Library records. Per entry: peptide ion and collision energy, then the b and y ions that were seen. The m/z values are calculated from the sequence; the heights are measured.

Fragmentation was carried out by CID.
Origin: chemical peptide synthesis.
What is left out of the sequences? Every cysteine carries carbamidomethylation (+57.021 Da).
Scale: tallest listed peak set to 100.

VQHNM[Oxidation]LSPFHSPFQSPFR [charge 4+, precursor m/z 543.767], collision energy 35
175.119(2) = y1
183.100(1) = b3²⁺
210.124(5) = y3²⁺
228.134(2) = b2
253.640(3) = y4²⁺
313.639(6) = b5²⁺
317.669(3) = y5²⁺
322.187(2) = y2
365.193(2) = b3
368.186(1) = y9³⁺
370.181(16) = b6²⁺
391.203(14) = y6²⁺
403.194(1) = b10³⁺
413.697(41) = b7²⁺
417.209(1) = y10³⁺
419.240(27) = y3
432.205(7) = b11³⁺
439.730(10) = y7²⁺
449.560(17) = y11³⁺
462.224(2) = b8²⁺
478.570(7) = y12³⁺
479.236(4) = b4
483.246(7) = y8²⁺
506.272(42) = y4
513.578(10) = b13³⁺
516.265(3) = y13³⁺
535.758(6) = b9²⁺
551.775(3) = y9²⁺
556.265(12) = b14³⁺
565.277(1) = y14³⁺
585.275(15) = b15³⁺
603.291(3) = y15³⁺
604.287(6) = b10²⁺
625.309(2) = y10²⁺
626.271(6) = b5
634.331(15) = y5
647.803(9) = b11²⁺
648.977(13) = y16³⁺
673.836(100) = y11²⁺
691.664(7) = y17³⁺
696.330(6) = b12²⁺
717.352(49) = y12²⁺
739.356(2) = b6
769.864(28) = b13²⁺
773.894(11) = y13²⁺
781.399(1) = y6
826.388(9) = b7
847.411(1) = y14²⁺
877.409(1) = b15²⁺
878.452(6) = y7
904.433(1) = y15²⁺
925.936(1) = b16²⁺
965.484(1) = y8
1036.992(1) = y17²⁺
1070.509(1) = b9
1207.568(1) = b10
1294.600(1) = b11

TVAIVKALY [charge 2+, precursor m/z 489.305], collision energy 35
182.081(13) = y1
201.123(35) = b2
272.160(13) = b3
295.165(4) = y2
297.186(1) = y5²⁺
342.226(1) = b7²⁺
353.729(1) = y6²⁺
366.202(1) = y3
385.245(16) = b4
389.247(3) = y7²⁺
398.768(4) = b8²⁺
438.781(1) = y8²⁺
484.313(1) = b5
494.297(4) = y4
593.366(31) = y5
612.408(1) = b6
683.445(4) = b7
706.450(14) = y6
777.487(100) = y7
796.529(27) = b8
876.555(1) = y8

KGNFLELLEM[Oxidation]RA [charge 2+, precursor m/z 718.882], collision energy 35
246.156(4) = y2
300.167(7) = b3
345.184(1) = b6²⁺
393.191(58) = y3
439.226(1) = y7²⁺
447.235(14) = b4
458.269(30) = b8²⁺
522.234(49) = y4
560.319(33) = b5
569.302(2) = y9²⁺
596.308(2) = b10²⁺
626.324(7) = y10²⁺
635.318(60) = y5
674.358(47) = b11²⁺
689.362(56) = b6
748.402(79) = y6
802.446(35) = b7
877.445(96) = y7
915.530(46) = b8
990.529(68) = y8
1044.572(100) = b9
1137.597(23) = y9
1191.608(5) = b10
1251.640(14) = y10
1308.662(55) = y11

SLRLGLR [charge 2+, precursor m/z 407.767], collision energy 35
175.119(62) = y1
201.123(19) = b2
229.658(1) = y4²⁺
264.169(1) = b5²⁺
288.203(7) = y2
307.708(16) = y5²⁺
320.711(1) = b6²⁺
345.224(48) = y3
357.224(32) = b3
364.250(10) = y6²⁺
458.309(100) = y4
470.309(8) = b4
527.330(20) = b5
614.410(2) = y5
640.414(88) = b6
727.494(1) = y6

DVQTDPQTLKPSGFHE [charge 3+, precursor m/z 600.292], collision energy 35
215.103(11) = b2
245.108(2) = y4²⁺
285.119(1) = y2
337.151(3) = y6²⁺
343.161(8) = b3
401.198(6) = y7²⁺
432.188(1) = y3
444.209(4) = b4
457.740(2) = y8²⁺
489.209(1) = y4
508.264(2) = y9²⁺
559.236(7) = b5
563.791(2) = b10²⁺
572.293(3) = y10²⁺
576.241(1) = y5
612.317(1) = b11²⁺
620.820(42) = y11²⁺
656.289(1) = b6
673.294(6) = y6
678.333(23) = y12²⁺
684.344(3) = b13²⁺
728.857(54) = y13²⁺
757.878(1) = b14²⁺
784.347(33) = b7
792.886(100) = y14²⁺
801.389(1) = y7
826.407(9) = b15²⁺
842.420(1) = y15²⁺
885.395(1) = b8
914.473(1) = y8
998.479(1) = b9
1015.521(1) = y9
1126.574(1) = b10
1240.632(1) = y11

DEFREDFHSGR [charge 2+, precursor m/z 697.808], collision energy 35
232.140(1) = y2
245.077(1) = b2
302.154(1) = y5²⁺
319.172(2) = y3
339.148(1) = b5²⁺
359.667(1) = y6²⁺
392.145(1) = b3
424.188(1) = y7²⁺
456.231(4) = y4
470.196(1) = b7²⁺
502.239(1) = y8²⁺
538.725(2) = b8²⁺
548.246(9) = b4
575.773(100) = y9²⁺
582.241(2) = b9²⁺
603.300(56) = y5
610.752(3) = b10²⁺
640.294(83) = y10²⁺
677.289(10) = b5
718.327(7) = y6
792.316(45) = b6
847.369(7) = y7
939.384(3) = b7
1003.470(1) = y8
1076.443(3) = b8
1150.539(1) = y9
1163.475(1) = b9
1220.497(3) = b10
1279.581(1) = y10

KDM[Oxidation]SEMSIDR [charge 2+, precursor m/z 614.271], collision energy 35
175.119(13) = y1
244.129(11) = b2
290.146(8) = y2
304.123(1) = b5²⁺
311.155(1) = y5²⁺
375.676(1) = y6²⁺
391.165(3) = b3
403.230(7) = y3
413.159(2) = b7²⁺
469.702(1) = b8²⁺
478.197(3) = b4
490.262(31) = y4
492.710(2) = y8²⁺
527.215(2) = b9²⁺
550.223(8) = y9²⁺
607.239(17) = b5
621.302(36) = y5
738.280(12) = b6
750.345(17) = y6
825.312(5) = b7
837.377(48) = y7
938.396(7) = b8
984.412(39) = y8
1053.423(48) = b9
1099.439(100) = y9

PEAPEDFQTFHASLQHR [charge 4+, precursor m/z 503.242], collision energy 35
147.417(1) = y3³⁺
156.593(1) = y2²⁺
175.119(2) = y1
185.112(1) = y4³⁺
214.122(1) = y5³⁺
227.103(12) = b2
277.164(1) = y4²⁺
283.488(1) = y7³⁺
298.140(18) = b3
312.178(7) = y2
332.510(2) = y8³⁺
356.198(5) = y6²⁺
366.193(6) = y9³⁺
395.193(5) = b4
408.879(6) = y10³⁺
424.728(18) = y7²⁺
440.236(12) = y3
457.902(48) = y11³⁺
496.244(11) = y12³⁺
498.262(2) = y8²⁺
524.235(20) = b5
548.786(93) = y9²⁺
553.320(3) = y4
571.609(1) = y14³⁺
595.289(39) = y15³⁺
612.815(84) = y10²⁺
639.262(100) = b6
640.353(25) = y5
650.286(1) = b11²⁺
685.804(1) = b12²⁺
686.349(23) = y11²⁺
711.390(10) = y6
729.320(7) = b13²⁺
743.863(18) = y12²⁺
785.862(3) = b14²⁺
786.330(9) = b7
808.384(3) = y13²⁺
848.449(2) = y7
849.892(1) = b15²⁺
856.911(2) = y14²⁺
892.429(1) = y15²⁺
914.389(2) = b8
918.421(1) = b16²⁺
995.517(1) = y8
1015.437(1) = b9
1096.565(1) = y9
1162.505(1) = b10

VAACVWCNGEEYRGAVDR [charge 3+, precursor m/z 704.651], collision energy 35
242.150(1) = b3
259.140(1) = y5²⁺
290.146(1) = y2
337.191(1) = y6²⁺
389.214(1) = y3
402.181(6) = b4
418.722(3) = y7²⁺
460.251(1) = y4
483.244(3) = y8²⁺
501.249(9) = b5
517.273(3) = y5
547.765(2) = y9²⁺
576.276(6) = y10²⁺
633.297(11) = y11²⁺
673.374(5) = y6
687.328(11) = b6
713.312(21) = y12²⁺
798.340(3) = b13²⁺
806.352(100) = y13²⁺
826.851(1) = b14²⁺
836.437(1) = y7
847.359(4) = b7
855.886(47) = y14²⁺
935.902(30) = y15²⁺
961.402(2) = b8
965.480(1) = y8
969.417(2) = b17²⁺
1006.939(8) = y17²⁺
1018.423(1) = b9
1094.522(1) = y9
1147.466(1) = b10
1151.544(1) = y10
1276.509(1) = b11
1439.572(1) = b12

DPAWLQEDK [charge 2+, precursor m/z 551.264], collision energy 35
213.087(10) = b2
262.140(9) = y2
284.124(35) = b3
391.182(8) = y3
409.706(1) = y6²⁺
445.224(14) = y7²⁺
470.203(40) = b4
493.751(21) = y8²⁺
519.241(31) = y4
583.287(24) = b5
632.325(100) = y5
711.346(9) = b6
818.404(66) = y6
840.389(12) = b7
889.441(23) = y7
955.416(7) = b8
986.494(1) = y8

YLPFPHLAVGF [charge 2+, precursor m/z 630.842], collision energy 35
223.108(2) = y2
277.155(6) = b2
322.176(1) = y3
322.182(1) = y6²⁺
374.207(1) = b3
378.197(1) = b6²⁺
393.213(3) = y4
434.739(1) = b7²⁺
444.242(1) = y8²⁺
492.769(100) = y9²⁺
506.297(1) = y5
519.792(2) = b9²⁺
521.276(3) = b4
548.303(2) = b10²⁺
549.311(1) = y10²⁺
618.329(1) = b5
643.356(1) = y6
740.409(9) = y7
755.388(1) = b6
868.472(6) = b7
887.477(1) = y8
939.509(2) = b8
984.530(29) = y9
1038.577(2) = b9
1095.599(1) = b10
1097.614(1) = y10

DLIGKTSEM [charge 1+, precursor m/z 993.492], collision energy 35
279.101(1) = y2
342.202(11) = b3
366.133(1) = y3
399.224(13) = b4
467.181(8) = y4
527.319(25) = b5
595.276(22) = y5
628.366(65) = b6
652.297(85) = y6
715.398(26) = b7
765.381(37) = y7
844.441(100) = b8
878.465(47) = y8

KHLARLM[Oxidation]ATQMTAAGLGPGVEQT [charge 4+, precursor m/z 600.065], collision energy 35
190.126(1) = b3²⁺
225.645(1) = b4²⁺
240.494(2) = b6³⁺
248.124(2) = y2
266.161(1) = b2
289.506(1) = b7³⁺
313.185(1) = b8³⁺
360.237(2) = b6²⁺
377.167(5) = y3
379.245(1) = b3
389.554(6) = b10³⁺
433.234(2) = b11³⁺
433.755(2) = b7²⁺
450.282(1) = b4
469.274(2) = b8²⁺
490.595(7) = b13³⁺
583.827(26) = b10²⁺
606.383(1) = b5
630.309(41) = y6
641.341(9) = b19³⁺
649.347(4) = b11²⁺
687.331(45) = y7
699.871(10) = b12²⁺
735.389(25) = b13²⁺
757.052(5) = y22³⁺
760.065(50) = b22³⁺
770.908(20) = b14²⁺
799.419(100) = b15²⁺
800.415(45) = y8
855.961(20) = b16²⁺
857.436(17) = y9
866.503(2) = b7
884.471(25) = b17²⁺
928.473(9) = y10
932.998(1) = b18²⁺
937.540(1) = b8
961.509(3) = b19²⁺
974.485(1) = y19²⁺
999.511(1) = y11
1011.043(1) = b20²⁺
1038.588(1) = b9
1066.546(1) = y21²⁺
1075.564(1) = b21²⁺
1100.558(1) = y12
1139.593(1) = b22²⁺
1166.646(1) = b10
1231.599(1) = y13
1359.657(1) = y14
1460.705(1) = y15
1469.772(1) = b13